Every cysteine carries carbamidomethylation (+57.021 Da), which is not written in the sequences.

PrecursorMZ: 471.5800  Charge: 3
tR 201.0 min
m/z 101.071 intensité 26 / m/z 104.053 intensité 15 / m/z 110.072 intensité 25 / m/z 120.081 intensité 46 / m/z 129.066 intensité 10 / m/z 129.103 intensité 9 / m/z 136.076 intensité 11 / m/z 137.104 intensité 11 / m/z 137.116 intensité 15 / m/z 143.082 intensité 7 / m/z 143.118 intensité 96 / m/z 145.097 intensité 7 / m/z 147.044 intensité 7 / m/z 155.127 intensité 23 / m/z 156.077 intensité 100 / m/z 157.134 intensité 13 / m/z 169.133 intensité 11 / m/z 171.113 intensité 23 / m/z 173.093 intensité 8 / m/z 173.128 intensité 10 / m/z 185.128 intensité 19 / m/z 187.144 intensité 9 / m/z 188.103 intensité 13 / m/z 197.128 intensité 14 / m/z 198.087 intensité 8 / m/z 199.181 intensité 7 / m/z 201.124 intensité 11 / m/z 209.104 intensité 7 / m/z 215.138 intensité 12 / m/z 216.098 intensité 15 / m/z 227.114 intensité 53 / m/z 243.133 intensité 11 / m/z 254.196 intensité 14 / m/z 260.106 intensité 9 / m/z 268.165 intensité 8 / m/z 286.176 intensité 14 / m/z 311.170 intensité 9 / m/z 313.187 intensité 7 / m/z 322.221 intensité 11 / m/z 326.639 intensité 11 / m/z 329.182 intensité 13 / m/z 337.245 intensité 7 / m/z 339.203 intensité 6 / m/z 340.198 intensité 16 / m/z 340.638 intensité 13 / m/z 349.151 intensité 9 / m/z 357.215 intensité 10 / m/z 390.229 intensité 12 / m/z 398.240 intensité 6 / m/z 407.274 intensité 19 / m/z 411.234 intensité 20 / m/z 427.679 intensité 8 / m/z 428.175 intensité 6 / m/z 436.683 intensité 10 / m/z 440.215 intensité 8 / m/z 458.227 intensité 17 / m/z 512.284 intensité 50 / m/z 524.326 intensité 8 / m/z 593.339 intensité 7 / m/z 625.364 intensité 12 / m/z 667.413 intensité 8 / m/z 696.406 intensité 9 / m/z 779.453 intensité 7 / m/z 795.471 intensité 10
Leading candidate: NTIEMQAITALAH
Confidence in the match: 99%
Other possibilities: n/a
Chemical formula: C60H101N17O20S
Calculated mass: 1411.7129 Da
Precursor error: +3.7 ppm
Intensity explained: 44%
Bonds covered: 10 of 12
Species: Homo sapiens
Observed mass: 1411.718 Da
Stretches of unproven order: N1-T2, M5-Q6
Matched peaks:
ion	m/z
immonium Q	101.071
immonium M	104.053
immonium H	110.072
y1	156.077
a2	188.103
b2-H2O	198.087
y2-H2O	209.104
b2	216.098
y2	227.114
int AIT-H2O	268.165
int AIT	286.176
b3-H2O	311.170
y6^2	313.187
b3	329.182
y3	340.198
int AITA	357.215
y4	411.234
b4-H2O	440.215
b4	458.227
y5	512.284
y6	625.364
y7	696.406

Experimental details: organism=Homo sapiens. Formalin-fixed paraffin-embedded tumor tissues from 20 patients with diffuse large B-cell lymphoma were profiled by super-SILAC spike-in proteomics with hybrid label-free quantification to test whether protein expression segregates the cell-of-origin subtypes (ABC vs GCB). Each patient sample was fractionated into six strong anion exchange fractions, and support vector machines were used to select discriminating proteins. Conditions of this sample: material: formalin-fixed paraffin-embedded tumor tissue; clinical group: diffuse large B-cell lymphoma; mixed: patient tumor and super-SILAC cell line standard; extract: tryptic peptides, strong anion exchange fractionation. Ions fragmented via HCD.